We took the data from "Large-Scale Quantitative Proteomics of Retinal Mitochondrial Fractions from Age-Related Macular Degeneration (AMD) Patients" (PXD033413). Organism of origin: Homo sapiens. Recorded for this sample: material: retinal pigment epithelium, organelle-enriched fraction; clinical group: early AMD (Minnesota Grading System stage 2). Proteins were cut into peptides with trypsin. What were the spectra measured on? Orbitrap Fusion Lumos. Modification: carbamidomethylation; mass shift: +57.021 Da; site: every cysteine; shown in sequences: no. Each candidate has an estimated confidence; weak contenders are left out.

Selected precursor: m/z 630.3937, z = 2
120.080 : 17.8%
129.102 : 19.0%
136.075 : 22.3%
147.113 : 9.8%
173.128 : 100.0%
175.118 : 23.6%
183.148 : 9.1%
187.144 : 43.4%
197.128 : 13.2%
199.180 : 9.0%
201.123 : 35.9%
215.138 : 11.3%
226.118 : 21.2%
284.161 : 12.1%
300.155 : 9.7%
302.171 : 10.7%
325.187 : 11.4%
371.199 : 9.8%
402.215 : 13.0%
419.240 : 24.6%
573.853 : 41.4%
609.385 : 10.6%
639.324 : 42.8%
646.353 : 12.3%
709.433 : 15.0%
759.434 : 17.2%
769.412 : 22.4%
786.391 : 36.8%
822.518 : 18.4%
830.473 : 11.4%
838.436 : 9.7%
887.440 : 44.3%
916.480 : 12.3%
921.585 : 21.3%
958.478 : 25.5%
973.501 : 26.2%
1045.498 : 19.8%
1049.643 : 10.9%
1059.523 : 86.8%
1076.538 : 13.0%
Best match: LPQVLAHLGALK
Confidence in the match: 90%
Elemental formula: C59H102N16O14
Calculated monoisotopic mass: 1258.7761 Da
Mass error: -2.6 ppm
Intensity explained: 16%
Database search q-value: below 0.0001
Organism: Homo sapiens
Residues whose order the peaks leave open: A6-L11
Matched peaks:
120.080 : 17.8% [?]
129.102 : 19.0% [y1-H2O]
136.075 : 22.3% [?]
147.113 : 9.8% [y1]
173.128 : 100.0% [?]
175.118 : 23.6% [?]
183.148 : 9.1% [a2]
187.144 : 43.4% [?]
197.128 : 13.2% [?]
199.180 : 9.0% [?]
201.123 : 35.9% [?]
215.138 : 11.3% [?]
226.118 : 21.2% [?]
284.161 : 12.1% [?]
300.155 : 9.7% [?]
302.171 : 10.7% [?]
325.187 : 11.4% [?]
371.199 : 9.8% [?]
402.215 : 13.0% [?]
419.240 : 24.6% [?]
573.853 : 41.4% [y11++]
609.385 : 10.6% [?]
639.324 : 42.8% [?]
646.353 : 12.3% [?]
709.433 : 15.0% [y7]
759.434 : 17.2% [?]
769.412 : 22.4% [?]
786.391 : 36.8% [?]
822.518 : 18.4% [y8]
830.473 : 11.4% [?]
838.436 : 9.7% [?]
887.440 : 44.3% [?]
916.480 : 12.3% [?]
921.585 : 21.3% [y9]
958.478 : 25.5% [?]
973.501 : 26.2% [?]
1045.498 : 19.8% [?]
1049.643 : 10.9% [y10]
1059.523 : 86.8% [?]
1076.538 : 13.0% [?]
Probably mixed in: TVTATFGYPFR (2+, m/z 630.32): 175.118 [y1]; 201.123 [b2]; 302.171 [b3]; 419.240 [y3]; 639.324 [y5]; 786.391 [y6]; 887.440 [y7]; 958.478 [y8]; 1059.523 [y9]